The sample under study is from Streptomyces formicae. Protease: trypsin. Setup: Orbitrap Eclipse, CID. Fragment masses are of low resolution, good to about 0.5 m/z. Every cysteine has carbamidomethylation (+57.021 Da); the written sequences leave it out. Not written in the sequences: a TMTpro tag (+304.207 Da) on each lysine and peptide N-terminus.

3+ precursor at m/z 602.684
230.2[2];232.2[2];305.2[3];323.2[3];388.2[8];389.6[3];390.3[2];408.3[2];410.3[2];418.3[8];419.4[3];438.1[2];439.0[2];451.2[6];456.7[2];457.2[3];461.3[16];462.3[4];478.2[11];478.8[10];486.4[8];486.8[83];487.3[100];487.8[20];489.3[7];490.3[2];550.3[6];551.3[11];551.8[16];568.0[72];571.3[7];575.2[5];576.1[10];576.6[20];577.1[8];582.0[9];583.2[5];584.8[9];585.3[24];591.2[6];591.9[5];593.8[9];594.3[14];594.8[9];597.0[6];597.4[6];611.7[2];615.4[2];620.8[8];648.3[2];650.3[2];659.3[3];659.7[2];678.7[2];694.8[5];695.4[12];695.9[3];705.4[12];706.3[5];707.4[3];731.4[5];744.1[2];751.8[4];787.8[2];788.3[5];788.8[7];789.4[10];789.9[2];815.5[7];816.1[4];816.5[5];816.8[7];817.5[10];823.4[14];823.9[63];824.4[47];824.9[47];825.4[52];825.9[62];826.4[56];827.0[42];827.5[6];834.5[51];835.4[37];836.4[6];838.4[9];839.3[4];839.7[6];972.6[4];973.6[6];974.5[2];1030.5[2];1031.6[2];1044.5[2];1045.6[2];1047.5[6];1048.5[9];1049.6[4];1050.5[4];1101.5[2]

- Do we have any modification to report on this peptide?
  None to report.

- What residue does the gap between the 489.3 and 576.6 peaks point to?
  A residue mass of 87.0, that of serine (S), matches the observed gap of 87.3.

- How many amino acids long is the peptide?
  It has 11 residues.

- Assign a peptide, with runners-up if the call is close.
  #1 LASEEPPKNGR (prob. 0.99)

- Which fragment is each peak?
  y2: 232.2
b1: 418.3
a2: 461.3
y6++: 487.3
b2: 489.3
b2 isotope: 490.3
y7++: 551.3
b3: 576.6
y10++: 695.4
b4: 705.4
b4 isotope: 706.3
b5: 834.5
y6: 972.6
y7: 1101.5

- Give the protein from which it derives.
  non-specific serine/threonine protein kinase (KY5_2389c, A0A291Q7F2), residues 695 to 705.

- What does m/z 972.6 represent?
  The identity of the m/z 972.6 peak is y6: the last 6 residues (PPKNGR), charge 1+.